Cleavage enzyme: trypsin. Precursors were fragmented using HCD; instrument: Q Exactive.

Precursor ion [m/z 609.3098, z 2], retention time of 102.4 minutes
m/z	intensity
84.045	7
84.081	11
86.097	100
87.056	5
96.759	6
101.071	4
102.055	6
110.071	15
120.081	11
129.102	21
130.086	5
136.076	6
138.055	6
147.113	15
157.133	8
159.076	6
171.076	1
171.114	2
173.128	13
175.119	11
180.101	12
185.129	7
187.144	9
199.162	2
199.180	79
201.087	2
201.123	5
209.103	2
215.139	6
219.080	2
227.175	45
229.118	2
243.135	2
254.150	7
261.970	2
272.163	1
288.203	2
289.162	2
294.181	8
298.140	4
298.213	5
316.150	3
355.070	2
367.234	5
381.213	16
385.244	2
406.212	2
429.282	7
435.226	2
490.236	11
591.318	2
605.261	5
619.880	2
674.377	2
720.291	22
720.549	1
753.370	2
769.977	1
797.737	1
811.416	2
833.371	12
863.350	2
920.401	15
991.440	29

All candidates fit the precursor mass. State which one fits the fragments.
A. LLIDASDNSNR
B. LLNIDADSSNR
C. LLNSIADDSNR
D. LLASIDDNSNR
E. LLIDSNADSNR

Choose D, LLASIDDNSNR. Ion matches (b and y): 6 for A, 4 for B, 4 for C, 11 for D and 4 for E.

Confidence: secure
What each peak is:
| m/z | ion |
|---|---|
| 86.097 | L/I immonium |
| 199.180 | a2 |
| 227.175 | b2 |
| 991.440 | y9 |
| 720.291 | y6 |
| 920.401 | y8 |
| 173.128 | SI-CO internal |
| 833.371 | y7 |
| 490.236 | y4 |
| 175.119 | y1 |
| 157.133 | LA-CO internal |
| 185.129 | LA internal |
| 159.076 | AS internal |
| 201.123 | SI internal |
| 298.213 | b3 |
| 87.056 | N immonium |
| 605.261 | y5 |
| 367.234 | b4-H2O |
| 298.140 | SID-H2O internal |
| 316.150 | SID internal |
| 229.118 | ID internal |
| 289.162 | y2 |
| 385.244 | b4 |